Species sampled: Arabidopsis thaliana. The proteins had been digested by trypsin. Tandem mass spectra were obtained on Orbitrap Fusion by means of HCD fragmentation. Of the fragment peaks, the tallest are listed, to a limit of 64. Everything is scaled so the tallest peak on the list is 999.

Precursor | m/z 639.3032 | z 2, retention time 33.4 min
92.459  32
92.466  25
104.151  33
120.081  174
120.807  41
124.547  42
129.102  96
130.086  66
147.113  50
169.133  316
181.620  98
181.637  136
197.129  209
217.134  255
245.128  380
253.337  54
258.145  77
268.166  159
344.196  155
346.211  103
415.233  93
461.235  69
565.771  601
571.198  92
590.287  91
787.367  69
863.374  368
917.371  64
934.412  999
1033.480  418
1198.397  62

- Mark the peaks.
  120.081: immonium F
129.102: y1-H2O
130.086: y1-NH3
147.113: y1
169.133: int PV-CO
197.129: int PV
217.134: a2
245.128: b2
258.145: y2-NH3
268.166: int PVA
344.196: b3
346.211: y3
415.233: b4
461.235: y4
565.771: y11^2
863.374: y8
934.412: y9
1033.480: y10

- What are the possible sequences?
  FPVAGSEEDAQK (0.99)

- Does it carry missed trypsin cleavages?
  Missed sites: 0.

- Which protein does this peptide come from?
  Ubiquitin-activating enzyme E1 1 (UBA1, P93028), residues 373 to 384 (other genes whose proteins hold it: 2).

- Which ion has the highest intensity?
  Identity of m/z 934.412: y9 - the last 9 residues (AGSEEDAQK), charge 1+.

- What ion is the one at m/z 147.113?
  m/z 147.113 = y1; the last residue (K), charge 1+.